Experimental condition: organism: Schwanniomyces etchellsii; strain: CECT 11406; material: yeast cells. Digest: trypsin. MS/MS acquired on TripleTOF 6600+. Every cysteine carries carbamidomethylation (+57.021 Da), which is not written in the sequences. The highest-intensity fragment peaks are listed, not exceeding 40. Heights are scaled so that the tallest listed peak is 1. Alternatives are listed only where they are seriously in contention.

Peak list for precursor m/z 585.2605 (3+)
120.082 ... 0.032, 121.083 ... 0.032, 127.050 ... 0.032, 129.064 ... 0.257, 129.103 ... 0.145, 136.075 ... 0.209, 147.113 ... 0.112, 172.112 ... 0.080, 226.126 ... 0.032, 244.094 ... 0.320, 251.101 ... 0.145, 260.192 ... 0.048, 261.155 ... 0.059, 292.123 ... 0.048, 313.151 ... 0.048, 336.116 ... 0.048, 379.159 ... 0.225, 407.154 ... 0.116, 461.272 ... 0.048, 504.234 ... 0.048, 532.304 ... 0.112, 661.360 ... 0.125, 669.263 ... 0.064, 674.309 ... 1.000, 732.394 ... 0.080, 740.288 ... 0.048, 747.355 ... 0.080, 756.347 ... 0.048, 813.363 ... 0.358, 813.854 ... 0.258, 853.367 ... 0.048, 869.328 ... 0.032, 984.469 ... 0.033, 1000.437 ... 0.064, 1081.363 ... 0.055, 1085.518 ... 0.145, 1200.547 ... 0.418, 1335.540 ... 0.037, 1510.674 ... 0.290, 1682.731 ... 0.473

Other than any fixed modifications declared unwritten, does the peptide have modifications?
None to report.

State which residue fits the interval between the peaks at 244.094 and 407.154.
The spacing comes out at 163.060. That corresponds to tyrosine (Y), residue mass 163.063.

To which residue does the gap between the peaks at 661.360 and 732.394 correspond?
The gap amounts to 71.034; the matching residue is alanine (A) at residue mass 71.037.

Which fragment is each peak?
674.309 (y12++), 1682.731 (y15), 1200.547 (y11), 813.363 (y14++), 244.094 (b3), 1510.674 (y13), 129.064 (b2), 379.159 (a4), 136.075 (imm(Y)), 129.103 (y1-H2O), 1085.518 (y10), 661.360 (y6), 407.154 (b4), 147.113 (y1), 532.304 (y5), 732.394 (y7), 669.263 (b6), 261.155 (y2), 461.272 (y4), 504.234 (y13+++), 984.469 (y9), 120.082 (imm(F))

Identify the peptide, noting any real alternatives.
AGDYFDTDHAEALSNK (prob. 99%)